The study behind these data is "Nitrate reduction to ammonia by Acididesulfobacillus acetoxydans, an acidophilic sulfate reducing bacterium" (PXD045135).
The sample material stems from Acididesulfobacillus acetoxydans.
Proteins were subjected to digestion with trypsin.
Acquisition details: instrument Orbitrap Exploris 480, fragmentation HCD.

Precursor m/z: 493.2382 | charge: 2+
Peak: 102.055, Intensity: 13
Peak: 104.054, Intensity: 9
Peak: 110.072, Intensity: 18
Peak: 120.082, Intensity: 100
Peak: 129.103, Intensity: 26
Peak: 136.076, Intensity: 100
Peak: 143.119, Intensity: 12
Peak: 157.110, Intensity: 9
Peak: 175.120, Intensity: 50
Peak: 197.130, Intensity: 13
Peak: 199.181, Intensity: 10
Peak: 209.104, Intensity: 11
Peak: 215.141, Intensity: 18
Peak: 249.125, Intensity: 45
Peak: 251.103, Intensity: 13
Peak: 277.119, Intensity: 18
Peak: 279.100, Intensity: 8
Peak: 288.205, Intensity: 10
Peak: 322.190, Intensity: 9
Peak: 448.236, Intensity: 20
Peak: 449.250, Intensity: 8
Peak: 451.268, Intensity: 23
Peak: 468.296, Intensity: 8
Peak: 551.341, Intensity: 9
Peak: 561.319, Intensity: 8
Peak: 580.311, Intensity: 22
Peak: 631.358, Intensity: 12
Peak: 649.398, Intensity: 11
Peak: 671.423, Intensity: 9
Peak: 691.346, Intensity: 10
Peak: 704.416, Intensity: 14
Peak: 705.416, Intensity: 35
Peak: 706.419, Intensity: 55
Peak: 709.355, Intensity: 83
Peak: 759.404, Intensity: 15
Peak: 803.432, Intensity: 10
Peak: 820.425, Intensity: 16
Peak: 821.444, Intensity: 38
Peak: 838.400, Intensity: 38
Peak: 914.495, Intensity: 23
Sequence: FEEEYLR (prob. 99%)
Theoretical neutral mass: 984.4553 Da | Explained intensity: 54% | Protein: ATP synthase subunit alpha (atpA, A0A8S0W1Q7) | Protein positions: 461-467 | Taxon: Acididesulfobacillus acetoxydans | Order taken from the database: none
Fragment matches: Imm-Y at 136.076, Imm-F at 120.082, y5 at 709.355, y1 at 175.120, a2 at 249.125, y6 at 838.400, y3 at 451.268, y4 at 580.311, b2 at 277.119, Imm-E at 102.055, y2 at 288.205, y5-H2O at 691.346, y1-H2O at 157.110